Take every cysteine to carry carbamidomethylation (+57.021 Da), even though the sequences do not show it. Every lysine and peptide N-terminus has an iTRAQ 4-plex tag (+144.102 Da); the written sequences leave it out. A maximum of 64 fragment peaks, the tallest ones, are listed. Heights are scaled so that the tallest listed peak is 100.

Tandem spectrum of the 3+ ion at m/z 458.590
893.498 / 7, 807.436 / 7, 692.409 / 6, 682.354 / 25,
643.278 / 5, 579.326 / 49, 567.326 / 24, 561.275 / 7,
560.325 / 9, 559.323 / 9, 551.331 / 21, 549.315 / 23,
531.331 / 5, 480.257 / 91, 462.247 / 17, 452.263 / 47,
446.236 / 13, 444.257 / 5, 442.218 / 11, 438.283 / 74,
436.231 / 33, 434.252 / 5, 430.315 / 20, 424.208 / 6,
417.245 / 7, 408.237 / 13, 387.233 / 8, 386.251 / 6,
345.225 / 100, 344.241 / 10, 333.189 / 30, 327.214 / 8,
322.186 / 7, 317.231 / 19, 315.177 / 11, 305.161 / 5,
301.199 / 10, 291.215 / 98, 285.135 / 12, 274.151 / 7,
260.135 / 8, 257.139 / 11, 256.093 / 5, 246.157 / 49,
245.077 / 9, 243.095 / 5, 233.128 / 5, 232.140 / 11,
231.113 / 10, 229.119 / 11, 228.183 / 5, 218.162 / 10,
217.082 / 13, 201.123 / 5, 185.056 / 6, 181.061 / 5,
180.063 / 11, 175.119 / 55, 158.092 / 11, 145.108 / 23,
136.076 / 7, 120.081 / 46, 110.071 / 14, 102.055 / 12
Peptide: STFVLDEFK - 99%
Formula: C59[13C]6H100N12[15N]2O18
Explained intensity: 54%
Bond coverage: 8 of 8
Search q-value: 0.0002
Protein's organism: Mus musculus
Stretches of unproven order: none
Explained peaks: {"imm. E": 102.055, "imm. F": 120.081, "whole tag": 145.108, "internal LD-CO": 201.123, "internal DE-CO": 217.082, "internal LD": 229.119, "b1": 232.140, "internal DE": 245.077, "y1": 291.215, "b2-H2O": 315.177, "b2": 333.189, "y2": 438.283, "a3": 452.263, "b3-H2O": 462.247, "b3": 480.257, "y3-H2O": 549.315, "a4": 551.331, "y3": 567.326, "b4": 579.326, "y4": 682.354, "b5": 692.409, "b6": 807.436}

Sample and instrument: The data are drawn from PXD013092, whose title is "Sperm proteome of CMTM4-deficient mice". Sample from Mus musculus. Cleaved with trypsin. The peptides were measured on Q Exactive.